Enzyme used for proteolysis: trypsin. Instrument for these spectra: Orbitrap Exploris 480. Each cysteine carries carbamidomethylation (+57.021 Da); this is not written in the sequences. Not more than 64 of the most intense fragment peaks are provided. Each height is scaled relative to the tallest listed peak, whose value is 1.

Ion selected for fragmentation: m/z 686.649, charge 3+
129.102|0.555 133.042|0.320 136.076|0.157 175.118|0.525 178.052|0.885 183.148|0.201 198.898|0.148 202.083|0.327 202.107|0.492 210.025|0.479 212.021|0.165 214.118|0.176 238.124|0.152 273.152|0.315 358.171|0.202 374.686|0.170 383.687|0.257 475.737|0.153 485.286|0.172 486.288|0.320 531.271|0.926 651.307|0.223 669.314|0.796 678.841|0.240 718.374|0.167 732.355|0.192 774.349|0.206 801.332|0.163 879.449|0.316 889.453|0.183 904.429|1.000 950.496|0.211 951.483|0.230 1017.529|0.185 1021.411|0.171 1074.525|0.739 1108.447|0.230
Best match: RPCGPTPLASSCNEPCVR, 90%
Chemical formula: C82H136N28O28S3 | Calculated monoisotopic mass: 2056.9241 Da | Bonds covered: 8 of 17 | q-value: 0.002 | Observed mass: 2056.925 Da
Explained peaks:
129.102|0.555[unassigned] 133.042|0.320[immonium C(cam)] 136.076|0.157[unassigned] 175.118|0.525[y1] 178.052|0.885[unassigned] 183.148|0.201[unassigned] 198.898|0.148[unassigned] 202.083|0.327[unassigned] 202.107|0.492[unassigned] 210.025|0.479[unassigned] 212.021|0.165[unassigned] 214.118|0.176[unassigned] 238.124|0.152[unassigned] 273.152|0.315[unassigned] 358.171|0.202[unassigned] 374.686|0.170[b7-H2O²⁺] 383.687|0.257[b7²⁺] 475.737|0.153[unassigned] 485.286|0.172[unassigned] 486.288|0.320[unassigned] 531.271|0.926[y4] 651.307|0.223[b6-H2O] 669.314|0.796[b6] 678.841|0.240[unassigned] 718.374|0.167[unassigned] 732.355|0.192[unassigned] 774.349|0.206[y6] 801.332|0.163[unassigned] 879.449|0.316[b8] 889.453|0.183[unassigned] 904.429|1.000[unassigned] 950.496|0.211[b9] 951.483|0.230[unassigned] 1017.529|0.185[unassigned] 1021.411|0.171[y8] 1074.525|0.739[unassigned] 1108.447|0.230[y9]